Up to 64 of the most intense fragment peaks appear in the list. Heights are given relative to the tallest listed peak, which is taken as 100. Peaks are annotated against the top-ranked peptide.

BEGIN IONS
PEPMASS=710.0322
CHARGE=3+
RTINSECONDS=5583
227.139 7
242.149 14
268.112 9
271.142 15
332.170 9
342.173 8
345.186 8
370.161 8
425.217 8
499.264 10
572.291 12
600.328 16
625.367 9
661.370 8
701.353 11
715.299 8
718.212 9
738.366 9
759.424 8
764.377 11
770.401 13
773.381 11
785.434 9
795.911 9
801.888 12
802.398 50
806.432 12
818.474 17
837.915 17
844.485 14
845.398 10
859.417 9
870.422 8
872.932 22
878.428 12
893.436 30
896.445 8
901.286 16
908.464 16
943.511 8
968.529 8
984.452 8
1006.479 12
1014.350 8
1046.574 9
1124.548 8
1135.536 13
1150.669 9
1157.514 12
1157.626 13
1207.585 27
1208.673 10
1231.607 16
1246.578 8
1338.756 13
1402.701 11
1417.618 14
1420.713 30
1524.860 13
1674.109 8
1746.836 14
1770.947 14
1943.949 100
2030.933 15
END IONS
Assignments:
893.436 y6
1135.536 y8 +EL
773.381 y12 2+
801.888 y13 2+ +G
872.932 y15 2+ +AA
908.464 y16 2+ +A
1943.949 y18 +GA
242.149 b3 +ALG
764.377 y12-H2O 2+
Peptide matches: {"ALGAAAAGPELAELQEM(ox)WKR": "90%"}
Calculated monoisotopic mass: 2127.0783 Da | Precursor error: -1.6 ppm | Intensity explained: 26% | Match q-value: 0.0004 | Precursor neutral mass: 2127.075 Da | Residues whose order the peaks leave open: A1-L2, P9-A12, E13-L14, Q15-R20

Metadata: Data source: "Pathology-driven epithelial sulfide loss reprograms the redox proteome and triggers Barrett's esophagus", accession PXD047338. The sample was prepared from Homo sapiens. Sample details: material: esophageal biopsy. Proteolysis: trypsin. The instrument in this experiment was timsTOF Pro 2.